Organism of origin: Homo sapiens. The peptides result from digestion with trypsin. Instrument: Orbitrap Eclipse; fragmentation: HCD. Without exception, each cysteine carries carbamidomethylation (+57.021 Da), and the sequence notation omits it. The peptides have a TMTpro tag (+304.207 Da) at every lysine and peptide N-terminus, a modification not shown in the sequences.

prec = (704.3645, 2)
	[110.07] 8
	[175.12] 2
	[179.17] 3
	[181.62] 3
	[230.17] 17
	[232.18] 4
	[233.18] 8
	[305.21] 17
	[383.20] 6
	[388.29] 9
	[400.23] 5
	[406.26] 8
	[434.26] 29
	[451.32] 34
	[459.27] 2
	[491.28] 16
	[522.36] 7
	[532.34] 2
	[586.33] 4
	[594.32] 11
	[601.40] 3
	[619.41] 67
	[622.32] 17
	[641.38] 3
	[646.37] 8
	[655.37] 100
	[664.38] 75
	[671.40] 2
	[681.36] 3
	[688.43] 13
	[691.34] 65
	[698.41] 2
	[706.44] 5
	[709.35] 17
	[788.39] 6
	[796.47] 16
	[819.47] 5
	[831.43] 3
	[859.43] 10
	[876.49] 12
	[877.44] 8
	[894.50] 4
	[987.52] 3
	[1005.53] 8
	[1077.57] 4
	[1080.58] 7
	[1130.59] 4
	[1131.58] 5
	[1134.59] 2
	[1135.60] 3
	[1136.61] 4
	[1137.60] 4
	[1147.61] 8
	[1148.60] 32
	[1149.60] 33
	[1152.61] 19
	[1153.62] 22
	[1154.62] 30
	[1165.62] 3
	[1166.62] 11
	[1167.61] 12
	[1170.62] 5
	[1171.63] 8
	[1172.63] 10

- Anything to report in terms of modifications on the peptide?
  The answer is yes: phosphorylation on S4.

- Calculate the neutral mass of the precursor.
  First m/z − 1.00728, then × 2: 1406.714 Da.

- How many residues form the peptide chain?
  Residues: 7.

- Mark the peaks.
  451.32 is y1 +K, 522.36 is y2 +A, 619.41 is y3 +P, 434.26 is b1 +E, 491.28 is b2 +G, 622.32 is b3 +M, 601.40 is y3-H2O, 688.43 is y4-H3PO4, 819.47 is y5-H3PO4, 876.49 is y6-H3PO4, 691.34 is b4-H3PO4, 788.39 is b5-H3PO4, 859.43 is b6-H3PO4, 406.26 is a1, 594.32 is a3, 655.37 is parent-H3PO4 2+, 305.21 is cleaved tag

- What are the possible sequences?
  EGMS[+79.9663]PAK (prob. 99%)

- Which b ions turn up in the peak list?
  b1, b2 and b3.

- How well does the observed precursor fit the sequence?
  Against the calculated m/z of 704.3636, the error is +1.3 ppm.